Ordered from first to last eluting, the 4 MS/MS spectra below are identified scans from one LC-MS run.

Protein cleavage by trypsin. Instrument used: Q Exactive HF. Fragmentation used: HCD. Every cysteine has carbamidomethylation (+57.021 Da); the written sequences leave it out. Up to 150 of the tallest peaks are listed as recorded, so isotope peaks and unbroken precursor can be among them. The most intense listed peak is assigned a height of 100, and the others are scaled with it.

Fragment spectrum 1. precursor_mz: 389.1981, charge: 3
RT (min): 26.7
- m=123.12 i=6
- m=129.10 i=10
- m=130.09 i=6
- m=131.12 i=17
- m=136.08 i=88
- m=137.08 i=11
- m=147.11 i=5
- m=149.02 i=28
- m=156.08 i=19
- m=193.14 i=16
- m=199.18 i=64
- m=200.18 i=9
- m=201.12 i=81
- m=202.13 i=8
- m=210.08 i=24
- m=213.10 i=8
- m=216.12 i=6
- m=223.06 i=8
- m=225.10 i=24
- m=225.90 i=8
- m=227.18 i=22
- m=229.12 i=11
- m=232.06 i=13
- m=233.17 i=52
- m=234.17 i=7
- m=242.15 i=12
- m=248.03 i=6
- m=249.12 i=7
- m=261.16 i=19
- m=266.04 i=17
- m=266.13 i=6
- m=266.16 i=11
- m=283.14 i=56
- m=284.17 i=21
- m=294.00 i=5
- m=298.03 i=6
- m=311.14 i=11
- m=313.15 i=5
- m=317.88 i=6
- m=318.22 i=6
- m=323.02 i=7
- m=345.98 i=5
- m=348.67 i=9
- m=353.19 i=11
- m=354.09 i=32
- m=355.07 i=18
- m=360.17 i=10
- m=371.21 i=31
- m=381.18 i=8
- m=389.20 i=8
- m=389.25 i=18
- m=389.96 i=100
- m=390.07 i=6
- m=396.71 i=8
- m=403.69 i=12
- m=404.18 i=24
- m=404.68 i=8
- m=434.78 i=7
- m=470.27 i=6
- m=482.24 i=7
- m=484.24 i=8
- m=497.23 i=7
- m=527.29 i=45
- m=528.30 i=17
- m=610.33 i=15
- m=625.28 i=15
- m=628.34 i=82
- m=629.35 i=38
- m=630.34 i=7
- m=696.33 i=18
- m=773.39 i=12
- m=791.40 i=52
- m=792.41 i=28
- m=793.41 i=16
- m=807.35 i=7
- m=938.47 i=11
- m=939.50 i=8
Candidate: DLLQAGAHFGH (95%)
Monoisotopic mass: 1164.5676 Da; Share of listed intensity explained: 17%; Cleavages seen: 7 of 10; Peptide ends: one end was not made by the enzyme; Order not shown by the fragments: D1-L2, L3-Q4, G6-A7
Marked peaks:
201.12,a2
404.18,y8-NH3²⁺
156.08,y1
696.33,y7
625.28,y6
229.12,b2
360.17,y3
348.67,y7²⁺
202.13,a2 M+1
404.68,y8-NH3²⁺ M+1
389.20,prec³⁺
213.10,y2
249.12,y4²⁺
807.35,y8-NH3
497.23,y4
313.15,y6²⁺

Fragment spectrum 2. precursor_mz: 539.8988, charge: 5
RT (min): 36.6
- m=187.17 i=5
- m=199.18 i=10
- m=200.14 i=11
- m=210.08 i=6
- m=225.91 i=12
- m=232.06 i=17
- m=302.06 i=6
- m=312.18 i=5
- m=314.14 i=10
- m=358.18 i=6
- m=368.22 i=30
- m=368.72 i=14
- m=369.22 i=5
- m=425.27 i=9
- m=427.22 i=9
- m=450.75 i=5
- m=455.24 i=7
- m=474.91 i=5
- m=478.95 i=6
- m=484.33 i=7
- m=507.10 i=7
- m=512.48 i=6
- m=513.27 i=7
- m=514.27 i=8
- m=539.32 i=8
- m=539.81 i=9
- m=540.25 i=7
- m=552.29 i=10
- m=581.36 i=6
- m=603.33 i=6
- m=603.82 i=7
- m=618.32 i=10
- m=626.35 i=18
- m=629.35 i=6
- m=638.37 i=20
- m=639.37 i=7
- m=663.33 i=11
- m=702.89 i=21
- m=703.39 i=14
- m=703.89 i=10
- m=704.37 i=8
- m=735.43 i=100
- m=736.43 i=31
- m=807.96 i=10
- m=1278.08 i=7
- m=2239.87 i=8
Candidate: AKPTDIVQPGHIFPLM(+15.99)AQPGGVLHR (90%)
Monoisotopic mass: 2694.4428 Da; Share of listed intensity explained: 66%; Cleavages seen: 11 of 24; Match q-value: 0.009; Peptide ends: one end was not made by the enzyme; Order not shown by the fragments: A1-K2, P3-D5, V7-I12, P14-L15, M16-Q18, G21-V22, H24-R25
Marked peaks:
735.43,y7
736.43,y7 M+1
368.22,y7²⁺
702.89,b13²⁺
638.37,y6
626.35,b6
703.39,b13²⁺ M+1
368.72,y7²⁺ M+1
200.14,b2
314.14,internal-PTD
807.96,b15²⁺
552.29,internal-PGHIF
703.89,b13²⁺ M+2
427.22,internal-PTDI
425.27,y3
639.37,y6 M+1
513.27,b5
358.18,internal-PLM(+15.99)
629.35,b12²⁺
581.36,y5
312.18,y2
369.22,y7²⁺ M+2

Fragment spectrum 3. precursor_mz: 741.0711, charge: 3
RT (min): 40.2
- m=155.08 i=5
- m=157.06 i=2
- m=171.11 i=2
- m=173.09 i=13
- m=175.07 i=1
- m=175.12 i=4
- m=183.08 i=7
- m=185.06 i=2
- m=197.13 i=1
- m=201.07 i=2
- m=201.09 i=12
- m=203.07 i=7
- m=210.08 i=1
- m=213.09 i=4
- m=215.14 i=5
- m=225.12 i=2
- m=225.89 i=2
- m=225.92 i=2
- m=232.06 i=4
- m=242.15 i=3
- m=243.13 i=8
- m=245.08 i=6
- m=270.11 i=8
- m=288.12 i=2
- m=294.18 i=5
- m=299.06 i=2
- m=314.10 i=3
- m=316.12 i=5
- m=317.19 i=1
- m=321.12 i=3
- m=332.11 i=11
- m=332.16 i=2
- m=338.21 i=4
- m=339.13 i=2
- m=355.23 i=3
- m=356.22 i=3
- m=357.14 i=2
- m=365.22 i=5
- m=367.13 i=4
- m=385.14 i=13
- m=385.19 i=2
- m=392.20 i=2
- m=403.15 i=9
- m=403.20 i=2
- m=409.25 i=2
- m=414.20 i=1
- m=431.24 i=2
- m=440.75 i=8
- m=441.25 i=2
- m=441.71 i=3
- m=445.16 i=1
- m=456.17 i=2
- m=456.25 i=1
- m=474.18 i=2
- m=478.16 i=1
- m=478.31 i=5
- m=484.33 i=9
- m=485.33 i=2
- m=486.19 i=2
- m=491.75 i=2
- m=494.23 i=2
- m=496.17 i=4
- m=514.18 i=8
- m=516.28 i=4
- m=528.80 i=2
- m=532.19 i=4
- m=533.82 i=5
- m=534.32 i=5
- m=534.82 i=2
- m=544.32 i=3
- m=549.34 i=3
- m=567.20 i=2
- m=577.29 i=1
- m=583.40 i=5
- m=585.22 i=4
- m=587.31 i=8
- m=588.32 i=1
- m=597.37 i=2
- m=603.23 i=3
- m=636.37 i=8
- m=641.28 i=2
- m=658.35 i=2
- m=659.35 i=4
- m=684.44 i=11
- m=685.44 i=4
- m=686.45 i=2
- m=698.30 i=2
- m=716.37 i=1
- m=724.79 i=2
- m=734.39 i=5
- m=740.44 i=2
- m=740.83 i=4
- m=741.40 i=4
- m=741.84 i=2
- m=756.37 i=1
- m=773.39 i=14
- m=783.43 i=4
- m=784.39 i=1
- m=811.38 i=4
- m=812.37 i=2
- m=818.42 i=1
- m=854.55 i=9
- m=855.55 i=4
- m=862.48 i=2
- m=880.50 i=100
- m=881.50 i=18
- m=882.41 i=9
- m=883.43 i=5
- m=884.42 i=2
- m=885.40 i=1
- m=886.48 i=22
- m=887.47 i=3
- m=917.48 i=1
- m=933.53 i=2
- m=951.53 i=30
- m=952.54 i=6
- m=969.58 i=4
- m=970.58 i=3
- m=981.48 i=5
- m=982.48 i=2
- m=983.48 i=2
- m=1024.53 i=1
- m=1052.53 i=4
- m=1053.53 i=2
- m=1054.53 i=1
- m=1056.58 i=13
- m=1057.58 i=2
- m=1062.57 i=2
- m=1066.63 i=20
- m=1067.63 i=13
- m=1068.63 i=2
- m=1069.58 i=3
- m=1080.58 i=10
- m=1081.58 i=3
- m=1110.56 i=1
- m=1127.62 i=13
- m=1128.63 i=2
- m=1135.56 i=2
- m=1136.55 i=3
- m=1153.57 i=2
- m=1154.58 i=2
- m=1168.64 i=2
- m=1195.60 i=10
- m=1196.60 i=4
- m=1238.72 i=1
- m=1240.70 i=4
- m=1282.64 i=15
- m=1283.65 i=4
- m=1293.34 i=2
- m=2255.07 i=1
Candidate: NEIHM(+15.99)GIAVATPDGLTVPVLR selected as M+2 (99%)
Monoisotopic mass: 2218.1780 Da; Share of listed intensity explained: 21%; Cleavages seen: 14 of 20; Order not shown by the fragments: N1-H4, G14-L15, P18-L20
Marked peaks:
1066.63,y10
1067.63,y10 M+1
684.44,y6
882.41,b8
484.33,y4
854.55,y8
533.82,y10²⁺
981.48,b9
534.32,y10²⁺ M+1
583.40,y5
734.39,prec-H2O³⁺
685.44,y6 M+1
969.58,y9
855.55,y8 M+1
811.38,b7
175.12,y1
1052.53,b10
441.71,b8²⁺
1136.55,b11-NH3
970.58,y9 M+1
1068.63,y10 M+2
1135.56,b11-H2O
485.33,y4 M+1
1053.53,b10 M+1
686.45,y6 M+2
1153.57,b11
534.82,y10²⁺ M+2
698.30,b6
982.48,b9 M+1
494.23,b4
641.28,b5
983.48,b9 M+2
1154.58,b11 M+1
1238.72,y12
1054.53,b10 M+2
577.29,b11²⁺
1024.53,a10
818.42,b8-CH4SO

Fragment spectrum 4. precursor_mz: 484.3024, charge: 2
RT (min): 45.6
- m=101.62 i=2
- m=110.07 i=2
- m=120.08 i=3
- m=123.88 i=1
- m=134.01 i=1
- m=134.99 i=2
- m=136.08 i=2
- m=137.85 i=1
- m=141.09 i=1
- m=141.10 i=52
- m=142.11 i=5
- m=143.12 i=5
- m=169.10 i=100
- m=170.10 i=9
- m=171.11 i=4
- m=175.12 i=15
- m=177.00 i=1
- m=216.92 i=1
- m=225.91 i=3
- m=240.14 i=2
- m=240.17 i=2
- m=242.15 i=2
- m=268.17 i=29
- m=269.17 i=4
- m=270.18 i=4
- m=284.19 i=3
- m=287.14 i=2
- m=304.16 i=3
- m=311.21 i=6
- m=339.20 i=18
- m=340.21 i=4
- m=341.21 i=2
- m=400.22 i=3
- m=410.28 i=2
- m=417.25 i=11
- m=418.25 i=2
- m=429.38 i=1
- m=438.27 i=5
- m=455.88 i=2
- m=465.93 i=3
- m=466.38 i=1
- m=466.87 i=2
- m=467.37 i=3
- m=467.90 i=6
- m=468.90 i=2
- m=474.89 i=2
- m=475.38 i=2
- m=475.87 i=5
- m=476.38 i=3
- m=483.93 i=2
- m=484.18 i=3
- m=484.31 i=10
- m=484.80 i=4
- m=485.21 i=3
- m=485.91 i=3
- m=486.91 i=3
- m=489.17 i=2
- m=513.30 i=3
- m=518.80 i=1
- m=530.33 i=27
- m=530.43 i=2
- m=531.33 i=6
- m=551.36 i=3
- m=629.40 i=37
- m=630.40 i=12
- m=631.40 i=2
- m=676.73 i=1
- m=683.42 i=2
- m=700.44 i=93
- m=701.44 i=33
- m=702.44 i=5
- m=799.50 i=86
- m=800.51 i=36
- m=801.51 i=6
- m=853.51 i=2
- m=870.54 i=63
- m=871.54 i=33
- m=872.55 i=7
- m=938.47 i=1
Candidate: PAVAVLLER (99%)
Monoisotopic mass: 966.5862 Da; Share of listed intensity explained: 89%; Cleavages seen: 8 of 8; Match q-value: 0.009; Peptide ends: one end was not made by the enzyme; Order not shown by the fragments: none
Marked peaks:
169.10,b2
700.44,y6
799.50,y7
870.54,y8
141.10,a2
629.40,y5
800.51,y7 M+1
701.44,y6 M+1
871.54,y8 M+1
268.17,b3
530.33,y4
339.20,b4
175.12,y1
630.40,y5 M+1
417.25,y3
170.10,b2 M+1
872.55,y8 M+2
531.33,y4 M+1
311.21,a4
801.51,y7 M+2
702.44,y6 M+2
142.11,a2 M+1
143.12,internal-AV-CO
438.27,b5
269.17,b3 M+1
171.11,internal-AV
340.21,b4 M+1
270.18,internal-VAV
400.22,y3-NH3
304.16,y2
513.30,y4-NH3
284.19,internal-AVL
551.36,b6
242.15,internal-AVA
683.42,y6-NH3
410.28,a5
853.51,y8-NH3
287.14,y2-NH3
240.17,a3
341.21,b4 M+2
418.25,y3 M+1